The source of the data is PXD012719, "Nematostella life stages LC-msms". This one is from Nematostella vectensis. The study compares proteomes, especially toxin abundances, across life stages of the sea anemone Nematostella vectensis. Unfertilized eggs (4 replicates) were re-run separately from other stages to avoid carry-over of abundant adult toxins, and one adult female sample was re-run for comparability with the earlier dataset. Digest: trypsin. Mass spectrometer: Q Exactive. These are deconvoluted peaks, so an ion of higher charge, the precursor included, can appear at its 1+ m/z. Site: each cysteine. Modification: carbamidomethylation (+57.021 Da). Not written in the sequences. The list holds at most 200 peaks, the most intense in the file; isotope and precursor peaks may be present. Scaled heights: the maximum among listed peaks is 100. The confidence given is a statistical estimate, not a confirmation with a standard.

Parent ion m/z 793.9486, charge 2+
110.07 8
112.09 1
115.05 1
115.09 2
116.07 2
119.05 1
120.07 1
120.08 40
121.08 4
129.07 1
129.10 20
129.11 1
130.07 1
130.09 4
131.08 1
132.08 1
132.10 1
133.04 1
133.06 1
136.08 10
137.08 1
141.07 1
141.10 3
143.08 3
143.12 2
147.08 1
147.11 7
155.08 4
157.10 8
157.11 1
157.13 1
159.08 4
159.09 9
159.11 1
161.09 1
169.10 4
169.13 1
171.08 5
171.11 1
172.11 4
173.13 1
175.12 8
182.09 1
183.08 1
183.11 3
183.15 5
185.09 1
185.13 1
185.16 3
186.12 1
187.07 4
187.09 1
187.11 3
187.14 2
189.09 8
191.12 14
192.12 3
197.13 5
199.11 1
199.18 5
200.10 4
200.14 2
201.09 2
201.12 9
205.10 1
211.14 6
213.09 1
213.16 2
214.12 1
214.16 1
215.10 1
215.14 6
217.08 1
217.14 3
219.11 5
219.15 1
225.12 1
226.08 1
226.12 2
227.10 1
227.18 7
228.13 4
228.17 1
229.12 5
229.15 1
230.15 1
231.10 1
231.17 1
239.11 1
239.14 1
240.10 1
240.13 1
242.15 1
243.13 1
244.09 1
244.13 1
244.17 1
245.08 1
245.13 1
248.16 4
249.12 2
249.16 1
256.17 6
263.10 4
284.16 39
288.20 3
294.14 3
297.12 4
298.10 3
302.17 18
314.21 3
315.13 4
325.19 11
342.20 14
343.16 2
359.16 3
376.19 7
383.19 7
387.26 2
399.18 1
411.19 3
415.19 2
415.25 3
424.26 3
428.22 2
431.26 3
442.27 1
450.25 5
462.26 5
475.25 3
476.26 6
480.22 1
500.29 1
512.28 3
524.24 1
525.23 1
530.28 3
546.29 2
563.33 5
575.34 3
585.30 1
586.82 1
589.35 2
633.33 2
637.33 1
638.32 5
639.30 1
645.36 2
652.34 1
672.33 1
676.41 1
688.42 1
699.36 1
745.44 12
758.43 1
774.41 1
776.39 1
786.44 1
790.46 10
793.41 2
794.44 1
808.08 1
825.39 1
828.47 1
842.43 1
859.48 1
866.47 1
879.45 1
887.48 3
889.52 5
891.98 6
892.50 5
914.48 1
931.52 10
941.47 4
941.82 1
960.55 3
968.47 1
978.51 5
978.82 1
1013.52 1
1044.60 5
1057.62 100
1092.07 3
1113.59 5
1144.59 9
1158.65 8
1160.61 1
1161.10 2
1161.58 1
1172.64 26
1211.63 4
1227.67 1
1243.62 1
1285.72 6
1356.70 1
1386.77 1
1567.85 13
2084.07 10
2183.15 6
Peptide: STLLDPAVNLLFQR - 99%
Chemical formula: C72H119N19O21; Monoisotopic mass: 1585.8828 Da; Source protein: Pre-mRNA-splicing regulator WTAP (NEMVEDRAFT_v1g239782, A7RPH4); Protein positions: 125-138; Measured neutral mass: 1585.883 Da; Order taken from the database: S1-T2, F12-Q13
Explained peaks: 1057.62: y9, 120.08: imm. F, 284.16: b3-H2O, 1172.64: y10, 302.17: b3, 342.20: LLD internal, 790.46: y6, 201.12: LD-CO internal, 175.12: y1, 189.09: b2, 227.18: LL internal, 383.19: DPAV internal, 215.14: TL internal, 1285.72: y11, 199.18: LL-CO internal, 171.08: b2-H2O, 450.25: y3, 563.33: y4, 197.13: TL-H2O internal, 229.12: LD internal, 889.52: y7, 169.10: PA internal, 228.13: NL internal, 121.08: imm. F M+1, 415.25: b4, 530.28: b5, 141.10: PA-CO internal, 960.55: y8, 512.28: b5-H2O, 200.14: NL-CO internal, 187.14: TL-CO internal, 143.12: AV-CO internal, 387.26: a4, 171.11: AV internal, 161.09: a2, 186.12: VN-CO internal, 676.41: y5, 185.09: DP-CO internal, 214.12: VN internal, 129.11: imm. R, 213.09: DP internal, 586.82: y10²⁺, 112.09: imm. R-NH3, 157.11: y1-H2O